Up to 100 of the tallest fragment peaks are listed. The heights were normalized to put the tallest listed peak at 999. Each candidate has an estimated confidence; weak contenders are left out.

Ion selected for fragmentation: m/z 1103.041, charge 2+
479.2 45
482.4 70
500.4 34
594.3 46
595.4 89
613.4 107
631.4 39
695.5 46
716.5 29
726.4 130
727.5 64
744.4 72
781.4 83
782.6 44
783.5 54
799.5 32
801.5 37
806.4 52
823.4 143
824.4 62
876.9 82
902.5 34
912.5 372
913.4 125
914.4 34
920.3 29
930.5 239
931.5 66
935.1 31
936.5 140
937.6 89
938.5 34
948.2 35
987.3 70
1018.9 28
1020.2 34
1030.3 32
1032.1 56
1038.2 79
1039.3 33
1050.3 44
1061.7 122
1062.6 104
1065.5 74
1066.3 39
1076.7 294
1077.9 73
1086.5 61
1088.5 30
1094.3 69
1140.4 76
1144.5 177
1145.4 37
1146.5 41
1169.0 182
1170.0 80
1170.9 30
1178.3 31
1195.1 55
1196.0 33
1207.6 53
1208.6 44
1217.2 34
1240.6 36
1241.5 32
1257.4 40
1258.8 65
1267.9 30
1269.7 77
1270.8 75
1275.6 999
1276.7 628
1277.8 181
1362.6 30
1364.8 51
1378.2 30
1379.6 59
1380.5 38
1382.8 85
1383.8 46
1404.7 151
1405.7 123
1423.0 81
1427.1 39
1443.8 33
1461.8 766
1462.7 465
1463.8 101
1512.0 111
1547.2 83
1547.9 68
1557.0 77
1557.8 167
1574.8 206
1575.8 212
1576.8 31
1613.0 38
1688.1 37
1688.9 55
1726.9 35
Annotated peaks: 479.2 [y4] | 594.3 [y5] | 613.4 [b6-18] | 631.4 [b6] | 695.5 [y6] | 716.5 [a7] | 726.4 [b7-18] | 727.5 [b7-18 M+1] | 744.4 [b7] | 783.5 [b8-18] | 801.5 [b8] | 806.4 [y7-17] | 823.4 [y7] | 824.4 [y7 M+1] | 902.5 [a9] | 912.5 [b9-18] | 913.4 [b9-18 M+1] | 930.5 [b9] | 931.5 [b9 M+1] | 936.5 [y8] | 937.6 [y8 M+1] | 1065.5 [y9] | 1066.3 [y9 M+1] | 1269.7 [b12] | 1270.8 [b12 M+1] | 1275.6 [y11] | 1276.7 [y11 M+1] | 1364.8 [b13-18] | 1382.8 [b13] | 1383.8 [b13 M+1] | 1404.7 [y12] | 1405.7 [y12 M+1] | 1443.8 [y13-18] | 1461.8 [y13] | 1462.7 [y13 M+1] | 1557.8 [y14-17] | 1574.8 [y14] | 1575.8 [y14 M+1] | 1726.9 [b16]
Peptide: MTVGEIIGEPLEIQTDMNSK
Certainty: 99%
Modifications: none | Monoisotopic mass: 2204.0705 Da | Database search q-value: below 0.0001 | Protein's organism: Eubacterium limosum

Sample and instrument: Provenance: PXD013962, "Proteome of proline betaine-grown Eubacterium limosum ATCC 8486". Derived from Eubacterium limosum. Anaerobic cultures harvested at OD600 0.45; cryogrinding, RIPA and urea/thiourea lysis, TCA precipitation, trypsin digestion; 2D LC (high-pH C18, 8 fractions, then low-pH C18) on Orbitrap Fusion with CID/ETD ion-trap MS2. Sample details: strain: ATCC 8486; material: cells; medium: defined medium with 50 mM proline betaine; treatment: growth substrate proline betaine. Protein digestion was performed with trypsin. Tandem mass spectra were obtained on Orbitrap Fusion. Fragment m/z values are accurate only to about 0.5.